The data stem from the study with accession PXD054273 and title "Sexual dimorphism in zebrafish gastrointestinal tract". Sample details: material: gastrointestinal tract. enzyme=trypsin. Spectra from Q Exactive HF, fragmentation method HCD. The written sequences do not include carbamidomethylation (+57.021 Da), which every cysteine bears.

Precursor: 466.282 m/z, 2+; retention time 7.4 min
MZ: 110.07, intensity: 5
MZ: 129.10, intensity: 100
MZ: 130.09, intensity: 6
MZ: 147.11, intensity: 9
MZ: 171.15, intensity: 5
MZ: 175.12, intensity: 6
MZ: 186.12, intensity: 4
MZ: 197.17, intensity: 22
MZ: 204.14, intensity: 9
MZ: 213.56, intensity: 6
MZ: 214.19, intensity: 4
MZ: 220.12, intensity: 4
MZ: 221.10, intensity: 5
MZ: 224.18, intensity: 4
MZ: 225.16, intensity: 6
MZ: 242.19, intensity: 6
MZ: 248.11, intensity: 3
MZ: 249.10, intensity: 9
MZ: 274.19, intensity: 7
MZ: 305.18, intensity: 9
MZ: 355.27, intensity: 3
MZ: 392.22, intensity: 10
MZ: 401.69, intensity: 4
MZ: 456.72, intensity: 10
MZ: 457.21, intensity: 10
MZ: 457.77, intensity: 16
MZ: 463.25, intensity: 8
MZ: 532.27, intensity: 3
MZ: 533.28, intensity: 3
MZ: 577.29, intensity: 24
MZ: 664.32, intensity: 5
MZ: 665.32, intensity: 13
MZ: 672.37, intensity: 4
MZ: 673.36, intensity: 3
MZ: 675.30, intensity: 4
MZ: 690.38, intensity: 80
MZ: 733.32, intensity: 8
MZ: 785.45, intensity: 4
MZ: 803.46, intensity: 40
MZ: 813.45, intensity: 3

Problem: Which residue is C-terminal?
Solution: K (lysine).

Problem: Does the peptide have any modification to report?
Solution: Nope.

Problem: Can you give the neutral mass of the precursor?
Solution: First m/z − 1.00728, then × 2: 930.549 Da.

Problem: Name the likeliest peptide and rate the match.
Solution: {"KIINASTGK": 0.99}

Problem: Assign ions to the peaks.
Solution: {"129.10": "y1-H2O", "130.09": "y1-NH3", "147.11": "y1", "186.12": "y2-H2O", "204.14": "y2", "214.19": "a2", "224.18": "b2-H2O", "225.16": "b2-NH3", "242.19": "b2", "305.18": "y3", "355.27": "b3", "392.22": "y4", "457.77": "parent-NH3²⁺", "463.25": "y5", "577.29": "y6", "672.37": "y7-H2O", "673.36": "y7-NH3", "690.38": "y7", "785.45": "b8", "803.46": "y8"}